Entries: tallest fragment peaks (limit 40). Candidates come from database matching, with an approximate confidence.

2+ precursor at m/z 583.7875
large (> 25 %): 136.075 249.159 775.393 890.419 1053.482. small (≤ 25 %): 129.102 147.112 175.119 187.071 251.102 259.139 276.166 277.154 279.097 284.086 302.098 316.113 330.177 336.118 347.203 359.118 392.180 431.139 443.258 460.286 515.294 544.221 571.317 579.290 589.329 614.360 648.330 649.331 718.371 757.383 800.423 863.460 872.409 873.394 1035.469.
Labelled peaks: 175.119 y1 +R, 276.166 y2 +T, 347.203 y3 +A, 460.286 y4 +I, 589.329 y5 +E, 718.371 y6 +E, 775.393 y7 +G, 890.419 y8 +D, 1053.482 y9 +Y, 277.154 b2 +LY, 392.180 b3 +D, 259.139 y2-NH3, 330.177 y3-NH3, 443.258 y4-NH3, 571.317 y5-H2O, 757.383 y7-H2O, 872.409 y8-H2O, 1035.469 y9-H2O, 873.394 b8-H2O, 249.159 a2, 187.071 int GE, 251.102 int YD-CO, 279.097 int YD, 284.086 int DGE-H2O, 302.098 int DGE, 316.113 int GEE, 336.118 int YDG, 431.139 int DGEE, 136.075 immonium Y
Putative peptide: LYDGEEIATR, probability 0.99
Formula: C50H79N13O19
Mass error: -0.9 ppm
Cleavages seen: 9 of 9
Measured neutral mass: 1165.560 Da
Order taken from the database: none

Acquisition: The sample was prepared from Homo sapiens. Conditions of this sample: clinical group: histologically normal; time: fetal; material: gut; extract: basic reversed-phase peptide fractionation; method: basic reversed-phase fractionation, LTQ Orbitrap Elite; fraction: 19. Ion dissociation was performed by HCD.